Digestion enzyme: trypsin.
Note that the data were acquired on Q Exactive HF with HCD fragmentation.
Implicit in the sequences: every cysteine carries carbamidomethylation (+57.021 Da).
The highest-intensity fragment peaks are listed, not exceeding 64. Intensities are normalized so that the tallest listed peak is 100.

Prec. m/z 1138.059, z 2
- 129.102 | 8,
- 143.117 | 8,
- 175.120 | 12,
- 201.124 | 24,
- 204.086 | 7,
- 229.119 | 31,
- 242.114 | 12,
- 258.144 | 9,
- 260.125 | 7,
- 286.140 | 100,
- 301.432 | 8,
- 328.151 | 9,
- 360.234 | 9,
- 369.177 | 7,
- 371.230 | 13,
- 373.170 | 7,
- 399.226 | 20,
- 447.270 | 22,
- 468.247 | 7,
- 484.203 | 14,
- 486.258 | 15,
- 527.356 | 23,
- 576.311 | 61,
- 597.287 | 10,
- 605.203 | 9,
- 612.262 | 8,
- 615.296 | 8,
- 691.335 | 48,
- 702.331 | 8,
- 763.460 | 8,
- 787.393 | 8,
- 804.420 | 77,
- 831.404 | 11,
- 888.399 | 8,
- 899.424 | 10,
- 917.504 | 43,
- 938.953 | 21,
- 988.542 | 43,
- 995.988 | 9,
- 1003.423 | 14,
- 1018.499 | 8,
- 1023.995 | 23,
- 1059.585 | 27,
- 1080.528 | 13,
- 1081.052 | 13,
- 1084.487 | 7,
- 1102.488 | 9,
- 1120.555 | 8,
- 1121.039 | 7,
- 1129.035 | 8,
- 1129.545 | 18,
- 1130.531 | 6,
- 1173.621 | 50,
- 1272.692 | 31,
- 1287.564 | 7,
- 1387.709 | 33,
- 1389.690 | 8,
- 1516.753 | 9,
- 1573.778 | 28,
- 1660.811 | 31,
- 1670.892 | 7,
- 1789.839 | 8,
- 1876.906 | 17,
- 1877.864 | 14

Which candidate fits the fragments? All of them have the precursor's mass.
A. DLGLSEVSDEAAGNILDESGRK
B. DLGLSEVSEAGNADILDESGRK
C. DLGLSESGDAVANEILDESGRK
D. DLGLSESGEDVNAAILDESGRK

Select D (DLGLSESGEDVNAAILDESGRK). Matched b and y fragment ions: 17 for A, 17 for B, 21 for C and 30 for D.

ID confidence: 99%
Marked peaks:
* 129.102 = y1-18
* 201.124 = a2
* 229.119 = b2
* 258.144 = a3
* 286.140 = b3
* 360.234 = y3
* 371.230 = a4
* 399.226 = b4
* 447.270 = y4
* 468.247 = b5-18
* 486.258 = b5
* 576.311 = y5
* 597.287 = b6-18
* 615.296 = b6
* 691.335 = y6
* 702.331 = b7
* 787.393 = y15^2
* 804.420 = y7
* 888.399 = b9
* 917.504 = y8
* 938.953 = y18^2
* 988.542 = y9
* 1003.423 = b10
* 1023.995 = y20^2
* 1059.585 = y10
* 1080.528 = y21^2
* 1084.487 = b11-18
* 1102.488 = b11
* 1129.035 = parent-18^2
* 1129.545 = parent-17^2
* 1173.621 = y11
* 1272.692 = y12
* 1287.564 = b13
* 1387.709 = y13
* 1516.753 = y14
* 1573.778 = y15
* 1660.811 = y16
* 1789.839 = y17
* 1876.906 = y18